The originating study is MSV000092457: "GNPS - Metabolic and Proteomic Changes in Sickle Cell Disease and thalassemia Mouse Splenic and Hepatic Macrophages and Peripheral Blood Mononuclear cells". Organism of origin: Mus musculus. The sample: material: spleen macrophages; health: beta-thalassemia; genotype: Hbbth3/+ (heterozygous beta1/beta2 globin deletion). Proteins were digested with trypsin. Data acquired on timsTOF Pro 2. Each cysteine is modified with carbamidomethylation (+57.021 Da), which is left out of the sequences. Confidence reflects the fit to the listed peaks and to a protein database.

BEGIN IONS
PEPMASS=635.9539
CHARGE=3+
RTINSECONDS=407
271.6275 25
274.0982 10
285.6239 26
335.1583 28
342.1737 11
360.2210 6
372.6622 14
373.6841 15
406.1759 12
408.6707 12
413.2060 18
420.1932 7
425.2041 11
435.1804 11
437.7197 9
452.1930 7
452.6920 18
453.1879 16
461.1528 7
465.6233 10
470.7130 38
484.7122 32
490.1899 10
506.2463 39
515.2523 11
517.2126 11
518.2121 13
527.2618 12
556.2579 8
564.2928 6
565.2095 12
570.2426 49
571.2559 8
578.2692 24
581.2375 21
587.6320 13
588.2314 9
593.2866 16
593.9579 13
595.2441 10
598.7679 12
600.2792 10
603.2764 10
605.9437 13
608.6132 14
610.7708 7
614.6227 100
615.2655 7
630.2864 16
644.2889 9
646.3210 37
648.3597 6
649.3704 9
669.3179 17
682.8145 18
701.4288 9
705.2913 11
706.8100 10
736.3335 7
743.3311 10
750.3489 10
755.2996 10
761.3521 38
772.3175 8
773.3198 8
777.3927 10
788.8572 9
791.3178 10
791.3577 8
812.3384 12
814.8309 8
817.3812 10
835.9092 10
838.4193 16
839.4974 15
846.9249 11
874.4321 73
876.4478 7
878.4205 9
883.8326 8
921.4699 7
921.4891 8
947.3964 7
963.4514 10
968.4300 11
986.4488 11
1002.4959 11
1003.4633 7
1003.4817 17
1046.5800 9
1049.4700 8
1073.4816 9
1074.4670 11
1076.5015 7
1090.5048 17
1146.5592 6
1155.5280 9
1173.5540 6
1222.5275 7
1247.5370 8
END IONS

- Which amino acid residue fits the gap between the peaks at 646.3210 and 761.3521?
  The step is 115.0311; aspartate (D) has residue mass 115.0269 and matches it.

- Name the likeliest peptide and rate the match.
  M[+15.9949]REHVM[+15.9949]SEIDNNKDR (99%)

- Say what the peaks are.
  precursor-CH4SO+++ 614.6227, y7+ 874.4321, b4+ 570.2426, b4-CH4SO+ 506.2463, y6+ 761.3521, y5+ 646.3210, b5++ 335.1583, b4++ 285.6239, b5+ 669.3179, y9+ 1090.5048, y8+ 1003.4817, y6-NH3++ 372.6622, b6++ 408.6707, y4-NH3+ 515.2523, y8-NH3+ 986.4488, y6-H2O+ 743.3311, y7++ 437.7197, y9-NH3+ 1073.4816, b7++ 452.1930

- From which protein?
  Nucleobindin-2 (Nucb2, P81117), residues 297 to 311.

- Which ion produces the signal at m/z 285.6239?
  The peak at m/z 285.6239 is b4++: the first 4 residues (MREH), charge 2+.